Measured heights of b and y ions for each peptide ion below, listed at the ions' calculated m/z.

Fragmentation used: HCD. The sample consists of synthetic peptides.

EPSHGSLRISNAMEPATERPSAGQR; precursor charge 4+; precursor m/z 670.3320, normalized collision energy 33
> 175.119/12 [y1]
> 227.103/4 [b2]
> 308.164/2 [y6^2]
> 314.135/3 [b3]
> 386.215/11 [y7^2]
> 390.539/12 [y11^3]
> 451.194/3 [b4]
> 501.260/5 [y9^2]
> 536.778/6 [y10^2]
> 585.305/100 [y11^2]
> 615.321/15 [y6]
> 625.318/9 [b12^2]
> 649.826/21 [y12^2]
> 657.666/4 [y18^3]
> 690.838/5 [b13^2]
> 695.360/14 [y19^3]
> 724.371/7 [y20^3]
> 743.378/83 [y21^3]
> 750.865/7 [y14^2]
> 755.359/5 [b14^2]
> 789.065/77 [y22^3]
> 792.717/8 [b23^3]
> 807.886/9 [y15^2]
> 851.402/9 [y16^2]
> 907.944/4 [y17^2]

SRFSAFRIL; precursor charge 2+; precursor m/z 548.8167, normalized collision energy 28
> 132.102/10 [y1]
> 244.140/30 [b2]
> 245.186/13 [y2]
> 401.287/4 [y3]
> 426.727/100 [b7^2]
> 478.241/4 [b4]
> 483.269/27 [b8^2]
> 505.301/8 [y8^2]
> 619.393/14 [y5]
> 696.346/11 [b6]
> 706.425/31 [y6]
> 853.493/87 [y7]

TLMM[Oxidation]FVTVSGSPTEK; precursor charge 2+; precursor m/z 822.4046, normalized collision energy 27
> 147.113/5 [y1]
> 215.139/26 [b2]
> 276.155/2 [y2]
> 346.180/12 [b3]
> 474.256/25 [y4]
> 493.215/17 [b4]
> 561.288/9 [y5]
> 618.309/25 [y6]
> 640.283/13 [b5]
> 649.818/7 [y12^2]
> 705.341/61 [y7]
> 715.339/28 [y13^2]
> 739.352/15 [b6]
> 804.410/33 [y8]
> 840.399/6 [b7]
> 905.457/100 [y9]
> 939.468/2 [b8]
> 1004.526/47 [y10]
> 1151.594/48 [y11]
> 1170.553/1 [b11]
> 1298.630/20 [y12]
> 1429.670/8 [y13]

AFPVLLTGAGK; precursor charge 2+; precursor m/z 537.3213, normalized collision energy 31
> 147.113/1 [y1]
> 204.134/4 [y2]
> 219.113/9 [b2]
> 275.171/2 [y3]
> 316.166/2 [b3]
> 330.208/1 [y7^2]
> 332.193/8 [y4]
> 379.742/1 [y8^2]
> 415.234/2 [b4]
> 428.269/100 [y9^2]
> 433.241/19 [y5]
> 501.803/2 [y10^2]
> 528.318/2 [b5]
> 546.325/23 [y6]
> 641.402/2 [b6]
> 659.409/67 [y7]
> 758.477/17 [y8]
> 855.530/34 [y9]

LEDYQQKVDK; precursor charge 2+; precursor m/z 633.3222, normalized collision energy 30
> 147.113/34 [y1]
> 243.134/48 [b2]
> 262.140/48 [y2]
> 358.161/44 [b3]
> 361.208/16 [y3]
> 454.745/22 [y7^2]
> 489.303/17 [y4]
> 512.259/70 [y8^2]
> 521.224/6 [b4]
> 576.780/66 [y9^2]
> 617.362/26 [y5]
> 649.283/11 [b5]
> 745.420/20 [y6]
> 1004.505/10 [b8]
> 1023.511/100 [y8]
> 1119.532/17 [b9]
> 1152.553/24 [y9]

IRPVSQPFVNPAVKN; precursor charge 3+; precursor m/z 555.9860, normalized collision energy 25
> 133.061/4 [y1]
> 233.660/1 [b4^2]
> 261.156/17 [y2]
> 264.661/11 [y5^2]
> 270.192/7 [b2]
> 277.176/3 [b5^2]
> 321.682/5 [y6^2]
> 341.206/13 [b6^2]
> 360.224/5 [y3]
> 371.216/2 [y7^2]
> 389.732/28 [b7^2]
> 431.261/3 [y4]
> 463.266/16 [b8^2]
> 466.314/11 [b4]
> 493.277/57 [y9^2]
> 512.801/9 [b9^2]
> 528.314/47 [y5]
> 553.346/12 [b5]
> 569.822/5 [b10^2]
> 618.348/2 [b11^2]
> 642.357/38 [y6]
> 653.867/3 [b12^2]
> 681.404/100 [b6]
> 698.883/1 [y13^2]
> 703.401/1 [b13^2]
> 741.425/30 [y7]
> 888.494/9 [y8]
> 925.525/16 [b8]
> 985.547/33 [y9]
> 1024.594/7 [b9]
> 1138.637/4 [b10]
> 1405.795/1 [b13]

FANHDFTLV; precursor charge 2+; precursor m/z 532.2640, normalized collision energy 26
> 118.086/44 [y1]
> 219.113/2 [b2]
> 231.170/33 [y2]
> 332.218/1 [y3]
> 333.156/1 [b3]
> 366.659/1 [b6^2]
> 417.182/10 [b7^2]
> 470.215/4 [b4]
> 473.725/5 [b8^2]
> 585.242/11 [b5]
> 732.310/18 [b6]
> 833.358/100 [b7]
> 845.415/4 [y7]
> 916.452/1 [y8]
> 946.442/44 [b8]

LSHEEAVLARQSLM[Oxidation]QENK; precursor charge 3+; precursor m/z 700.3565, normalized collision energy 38
> 147.113/58 [y1]
> 201.123/17 [b2]
> 261.156/100 [y2]
> 338.182/56 [b3]
> 390.198/13 [y3]
> 440.232/6 [b8^2]
> 467.225/14 [b4]
> 518.257/10 [y4]
> 596.267/21 [b5]
> 617.831/29 [b11^2]
> 661.347/30 [b12^2]
> 665.292/7 [y5]
> 667.305/23 [b6]
> 717.889/9 [b13^2]
> 752.401/12 [y13^2]
> 766.373/28 [b7]
> 791.406/5 [b14^2]
> 816.922/20 [y14^2]
> 855.436/9 [b15^2]
> 879.457/10 [b8]
> 881.444/23 [y15^2]
> 950.494/6 [b9]
> 993.467/7 [y8]
> 993.489/7 [y17^2]
> 1220.605/7 [y10]
> 1333.689/6 [y11]

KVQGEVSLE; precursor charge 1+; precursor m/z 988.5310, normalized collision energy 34
> 148.060/11 [y1]
> 228.171/12 [b2]
> 261.145/16 [y2]
> 348.177/10 [y3]
> 356.229/62 [b3]
> 413.251/10 [b4]
> 447.245/8 [y4]
> 542.293/83 [b5]
> 641.362/100 [b6]
> 728.394/53 [b7]
> 761.368/13 [y7]
> 841.478/49 [b8]

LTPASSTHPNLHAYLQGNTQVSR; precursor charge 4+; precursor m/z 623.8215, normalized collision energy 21
> 175.119/1 [y1]
> 215.139/23 [b2]
> 262.151/1 [y2]
> 295.666/1 [y5^2]
> 352.688/1 [y6^2]
> 361.219/2 [y3]
> 381.199/1 [y7^2]
> 383.229/1 [b4]
> 445.228/1 [y8^2]
> 489.278/2 [y4]
> 497.584/1 [b14^3]
> 501.770/1 [y9^2]
> 566.629/1 [y15^3]
> 583.302/1 [y10^2]
> 590.326/2 [y5]
> 596.972/1 [b17^3]
> 612.315/1 [y16^3]
> 618.820/1 [y11^2]
> 675.008/1 [y18^3]
> 687.350/1 [y12^2]
> 704.019/2 [y19^3]
> 704.369/3 [y6]
> 711.355/1 [b20^3]
> 727.698/2 [y20^3]
> 744.378/1 [b21^3]
> 745.873/1 [b14^2]
> 760.049/100 [y21^3]
> 761.390/8 [y7]
> 793.732/2 [y22^3]
> 849.440/1 [y15^2]
> 889.449/2 [y8]
> 917.969/1 [y16^2]
> 951.977/1 [b18^2]
> 968.493/1 [y17^2]
> 1002.533/1 [y9]
> 1165.596/1 [y10]
> 1236.633/1 [y11]